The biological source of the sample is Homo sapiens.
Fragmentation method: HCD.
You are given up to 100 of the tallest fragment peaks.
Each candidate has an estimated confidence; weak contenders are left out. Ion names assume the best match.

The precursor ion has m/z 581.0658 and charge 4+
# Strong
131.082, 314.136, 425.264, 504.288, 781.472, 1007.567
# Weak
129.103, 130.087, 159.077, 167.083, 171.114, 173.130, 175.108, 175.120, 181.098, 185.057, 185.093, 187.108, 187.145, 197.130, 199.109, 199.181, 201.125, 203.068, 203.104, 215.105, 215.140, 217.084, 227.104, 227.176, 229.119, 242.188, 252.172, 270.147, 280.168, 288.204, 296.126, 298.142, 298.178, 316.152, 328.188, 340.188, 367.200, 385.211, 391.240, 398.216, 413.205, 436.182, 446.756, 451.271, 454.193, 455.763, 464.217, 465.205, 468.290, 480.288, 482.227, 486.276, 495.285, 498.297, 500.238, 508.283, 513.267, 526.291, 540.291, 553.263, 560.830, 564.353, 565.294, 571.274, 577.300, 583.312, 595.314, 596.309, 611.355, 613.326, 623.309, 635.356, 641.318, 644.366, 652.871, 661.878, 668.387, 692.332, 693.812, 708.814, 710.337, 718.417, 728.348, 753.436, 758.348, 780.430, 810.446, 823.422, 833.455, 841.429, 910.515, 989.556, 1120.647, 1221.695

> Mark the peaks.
{"a(2)": 131.08, "b(2)": 159.08, "int(PT-CO)": 171.11, "int(SL-CO)": 173.13, "int(TT-CO)": 175.11, "y(1)": 175.12, "int(PT-H2O)": 181.10, "int(DS-H2O)": 185.06, "int(TT-H2O)": 185.09, "int(DV-CO)": 187.11, "int(LT-CO)": 187.15, "int(LT-H2O)": 197.13, "int(PT)": 199.11, "int(SL)": 201.13, "int(DS)": 203.07, "int(TT)": 203.10, "int(DV)": 215.11, "int(LT)": 215.14, "int(TD)": 217.08, "int(PE)": 227.10, "int(LD)": 229.12, "int(LK)": 242.19, "int(APT)": 270.15, "y(2)": 288.20, "int(PTD-H2O)": 296.13, "int(TDV-H2O)": 298.14, "int(PTD)": 314.14, "int(TDV)": 316.15, "int(DVL)": 328.19, "int(IPE)": 340.19, "y(6) 2+": 391.24, "int(PTDV)": 413.21, "y(3)": 425.26, "y(7)-H2O 2+": 446.76, "b(5)-H2O": 454.19, "y(7) 2+": 455.76, "y(8)-H2O 2+": 495.29, "y(8) 2+": 504.29, "int(PTDVL)": 526.29, "y(4)": 540.29, "b(6)-H2O": 553.26, "y(9) 2+": 560.83, "b(6)": 571.27, "int(PELKD)": 583.31, "y(10) 2+": 611.36, "int(PTDVLD)": 641.32, "y(11)-H2O 2+": 652.87, "y(11) 2+": 661.88, "y(5)": 668.39, "y(12) 2+": 718.42, "y(6)": 781.47, "y(14)-H2O 2+": 810.45, "y(7)": 910.52, "y(8)-H2O": 989.56, "y(8)": 1007.57, "y(9)": 1120.65, "y(10)": 1221.70}

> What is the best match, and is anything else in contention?
1. SAPTDVLDSLTTIPELKDHLR (prob. 99%)

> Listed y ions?
y1, y2, y3, y4, y5, y6, y7, y8, y9, y10, y11 and y12.

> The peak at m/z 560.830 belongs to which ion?
You are looking at y(9) 2+ at m/z 560.830, which corresponds to the last 9 residues (IPELKDHLR), charge 2+.